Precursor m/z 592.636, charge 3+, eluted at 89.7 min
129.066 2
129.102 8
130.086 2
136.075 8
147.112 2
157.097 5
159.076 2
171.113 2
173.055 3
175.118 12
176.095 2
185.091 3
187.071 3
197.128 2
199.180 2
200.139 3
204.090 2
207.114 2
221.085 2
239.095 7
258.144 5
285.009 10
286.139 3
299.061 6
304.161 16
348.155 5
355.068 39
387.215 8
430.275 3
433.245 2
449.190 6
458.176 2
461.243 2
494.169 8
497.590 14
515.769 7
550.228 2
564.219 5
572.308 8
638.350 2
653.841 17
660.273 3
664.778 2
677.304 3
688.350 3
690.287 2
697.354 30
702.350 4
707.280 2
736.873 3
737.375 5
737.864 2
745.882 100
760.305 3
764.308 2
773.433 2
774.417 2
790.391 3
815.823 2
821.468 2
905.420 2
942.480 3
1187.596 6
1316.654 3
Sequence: DGIPSYLAADRLAEER - 0.99
Formula: C76H122N22O27 | Theoretical neutral mass: 1774.8850 Da | Share of listed intensity explained: 61% | Bond coverage: 9 of 15 | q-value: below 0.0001 | Taxon: Bacillus atrophaeus | Neutral mass: 1774.886 Da
Assignments:
129.066 2 ?
129.102 8 ?
130.086 2 ?
136.075 8 Imm-Y
147.112 2 ?
157.097 5 int. PS-CO
159.076 2 int. AD-CO
171.113 2 int. GI
173.055 3 b2
175.118 12 y1
176.095 2 ?
185.091 3 int. PS
187.071 3 int. AD
197.128 2 ?
199.180 2 ?
200.139 3 ?
204.090 2 ?
207.114 2 ?
221.085 2 ?
239.095 7 ?
258.144 5 a3
285.009 10 ?
286.139 3 b3
299.061 6 ?
304.161 16 y2
348.155 5 int. PSY
355.068 39 ?
387.215 8 y6(2+)
430.275 3 ?
433.245 2 ?
449.190 6 ?
458.176 2 ?
461.243 2 ?
494.169 8 ?
497.590 14 y13(3+)
515.769 7 y9(2+)
550.228 2 ?
564.219 5 ?
572.308 8 y10(2+)
638.350 2 ?
653.841 17 y11(2+)
660.273 3 ?
664.778 2 ?
677.304 3 ?
688.350 3 y12-H2O(2+)
690.287 2 ?
697.354 30 y12(2+)
702.350 4 ?
707.280 2 ?
736.873 3 b14(2+)
737.375 5 y13-NH3(2+)
737.864 2 ?
745.882 100 y13(2+)
760.305 3 ?
764.308 2 ?
773.433 2 ?
774.417 2 ?
790.391 3 ?
815.823 2 ?
821.468 2 ?
905.420 2 ?
942.480 3 ?
1187.596 6 ?
1316.654 3 ?

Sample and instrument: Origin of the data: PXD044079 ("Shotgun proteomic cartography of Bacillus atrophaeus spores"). The analysed material came from Bacillus atrophaeus ATCC 9372. Recorded for this sample: strain: ATCC 9372; material: spores; extract: SDS-PAGE single band, trypsin digest. The proteins had been digested by trypsin. Acquired on Q Exactive HF.